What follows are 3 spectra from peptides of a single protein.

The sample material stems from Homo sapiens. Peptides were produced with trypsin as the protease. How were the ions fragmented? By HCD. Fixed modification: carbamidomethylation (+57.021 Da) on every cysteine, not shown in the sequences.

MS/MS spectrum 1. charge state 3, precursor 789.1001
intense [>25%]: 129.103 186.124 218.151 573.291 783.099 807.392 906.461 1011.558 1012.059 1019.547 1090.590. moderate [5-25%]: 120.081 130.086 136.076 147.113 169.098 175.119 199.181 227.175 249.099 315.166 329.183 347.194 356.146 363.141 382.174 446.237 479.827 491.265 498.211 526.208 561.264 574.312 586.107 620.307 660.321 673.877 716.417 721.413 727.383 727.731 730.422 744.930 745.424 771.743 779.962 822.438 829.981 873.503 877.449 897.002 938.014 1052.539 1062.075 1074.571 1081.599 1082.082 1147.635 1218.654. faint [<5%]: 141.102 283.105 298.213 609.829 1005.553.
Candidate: GKGTFESGLKGGVKIVFSPEEAK
Assignment confidence: 0.99
Runners-up: none
What each peak is: 120.081 = imm. F | 129.103 = y1-H2O | 130.086 = y1-NH3 | 147.113 = y1 | 169.098 = b2-NH3 | 186.124 = b2 | 218.151 = y2 | 329.183 = y3-H2O | 347.194 = y3 | 356.146 = internal PEE | 491.265 = b5 | 573.291 = y5 | 609.829 = b13 2+ | 620.307 = b6 | 660.321 = y6 | 673.877 = b14 2+ | 721.413 = b15-H2O 2+ | 730.422 = b15 2+ | 744.930 = y14 2+ | 779.962 = b16 2+ | 783.099 = parent-H2O 3+ | 807.392 = y7 | 829.981 = y16 2+ | 873.503 = y17 2+ | 877.449 = b9 | 897.002 = b18 2+ | 906.461 = y8 | 938.014 = y18 2+ | 1005.553 = b10 | 1011.558 = y19 2+ | 1012.059 = y19 2+ M+1 | 1019.547 = y9 | 1062.075 = y20 2+ | 1074.571 = b21 2+ | 1082.082 = y21-NH3 2+ | 1090.590 = y21 2+ | 1147.635 = y10 | 1218.654 = b13

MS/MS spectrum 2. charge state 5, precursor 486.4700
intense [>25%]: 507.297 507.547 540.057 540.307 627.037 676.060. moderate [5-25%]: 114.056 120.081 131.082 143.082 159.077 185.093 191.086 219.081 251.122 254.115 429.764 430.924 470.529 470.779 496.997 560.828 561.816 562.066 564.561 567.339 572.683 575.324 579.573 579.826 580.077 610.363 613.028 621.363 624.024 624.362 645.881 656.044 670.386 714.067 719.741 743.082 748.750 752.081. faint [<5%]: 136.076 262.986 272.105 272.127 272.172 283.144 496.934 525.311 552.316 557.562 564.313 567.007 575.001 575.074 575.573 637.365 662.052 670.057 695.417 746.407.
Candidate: [Acetyl]-AASMFYGRLVAVATLRNHRPR
Assignment confidence: 0.99
Runners-up: none
What each peak is: 114.056 = b1 | 120.081 = imm. F | 131.082 = internal AS-CO | 136.076 = imm. Y | 159.077 = internal AS | 185.093 = b2 | 191.086 = internal SM-CO | 219.081 = internal SM | 254.115 = b3-H2O | 272.127 = b3 | 272.172 = y2 | 430.924 = y11 3+ | 525.311 = y8 2+ | 552.316 = y9-NH3 2+ | 560.828 = y9 2+ | 564.313 = internal RNHR | 572.683 = y15 3+ | 610.363 = y10 2+ | 627.037 = y16 3+ | 637.365 = y11-NH3 2+ | 645.881 = y11 2+ | 676.060 = y17 3+ | 695.417 = y12 2+ | 719.741 = y18 3+ | 748.750 = y19 3+ | 752.081 = b20 3+

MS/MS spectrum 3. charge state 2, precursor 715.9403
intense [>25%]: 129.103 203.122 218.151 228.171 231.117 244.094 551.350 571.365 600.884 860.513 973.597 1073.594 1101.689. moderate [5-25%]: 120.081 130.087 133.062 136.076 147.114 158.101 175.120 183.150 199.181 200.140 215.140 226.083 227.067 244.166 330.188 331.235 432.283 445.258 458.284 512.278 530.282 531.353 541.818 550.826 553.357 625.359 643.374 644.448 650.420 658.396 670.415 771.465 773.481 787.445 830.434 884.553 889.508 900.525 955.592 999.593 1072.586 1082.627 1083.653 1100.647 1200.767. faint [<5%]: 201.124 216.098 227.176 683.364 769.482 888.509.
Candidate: MVVKLSEIVTLAK
Assignment confidence: 0.99
Runners-up: none
What each peak is: 129.103 = y1-H2O | 130.087 = y1-NH3 | 147.114 = y1 | 200.140 = y2-H2O | 201.124 = y2-NH3 | 203.122 = a2 | 215.140 = internal TL | 218.151 = y2 | 228.171 = internal VK | 231.117 = b2 | 330.188 = b3 | 331.235 = y3 | 432.283 = y4 | 458.284 = b4 | 531.353 = y5 | 541.818 = b10-H2O 2+ | 550.826 = b10 2+ | 551.350 = y10 2+ | 553.357 = b5-H2O | 571.365 = b5 | 600.884 = y11 2+ | 650.420 = y12 2+ | 658.396 = b6 | 773.481 = y7 | 787.445 = b7 | 860.513 = y8 | 900.525 = b8 | 955.592 = y9-H2O | 973.597 = y9 | 999.593 = b9 | 1082.627 = b10-H2O | 1100.647 = b10 | 1101.689 = y10 | 1200.767 = y11

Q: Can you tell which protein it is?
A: Succinate--CoA ligase [ADP-forming] subunit beta, mitochondrial (SUCLA2, Q9P2R7).

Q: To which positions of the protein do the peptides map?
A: AASMFYGRLVAVATLRNHRPR (2-22), GKGTFESGLKGGVKIVFSPEEAK (107-129), MVVKLSEIVTLAK (439-451).

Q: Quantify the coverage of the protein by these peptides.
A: Coverage: 57 of 463 residues, 12%.